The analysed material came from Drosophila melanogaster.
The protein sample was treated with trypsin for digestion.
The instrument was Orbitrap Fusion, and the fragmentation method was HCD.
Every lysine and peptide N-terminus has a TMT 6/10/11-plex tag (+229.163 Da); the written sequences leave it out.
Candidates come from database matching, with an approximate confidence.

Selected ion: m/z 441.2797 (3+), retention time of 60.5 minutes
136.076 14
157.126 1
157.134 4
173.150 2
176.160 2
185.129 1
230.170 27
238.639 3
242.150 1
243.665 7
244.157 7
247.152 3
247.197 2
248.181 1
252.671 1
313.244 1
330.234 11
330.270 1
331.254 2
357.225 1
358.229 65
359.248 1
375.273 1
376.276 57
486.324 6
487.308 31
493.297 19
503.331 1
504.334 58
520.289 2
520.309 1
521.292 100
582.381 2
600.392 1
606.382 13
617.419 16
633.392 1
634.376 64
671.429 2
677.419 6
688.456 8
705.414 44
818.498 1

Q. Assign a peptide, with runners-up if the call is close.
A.
  QYLALQK | 99%

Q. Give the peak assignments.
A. 521.292 b2, 358.229 b1, 634.376 b3, 504.334 y2, 376.276 y1, 705.414 b4, 487.308 y2-NH3, 230.170 whole tag, 493.297 a2, 617.419 y3, 136.076 immonium Y, 606.382 a3, 330.234 a1, 688.456 y4, 244.157 y2-NH3++, 486.324 y2-H2O, 677.419 a4, 157.134 internal LA-CO, 671.429 y4-NH3, 818.498 b5, 359.248 y1-NH3, 600.392 y3-NH3, 242.150 internal LQ, 185.129 internal LA, 252.671 y2++

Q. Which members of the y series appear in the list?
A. y1, y2, y3 and y4.

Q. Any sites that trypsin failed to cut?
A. No, none.

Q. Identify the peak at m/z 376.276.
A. m/z 376.276, ion y1, the last residue (K), charge 1+.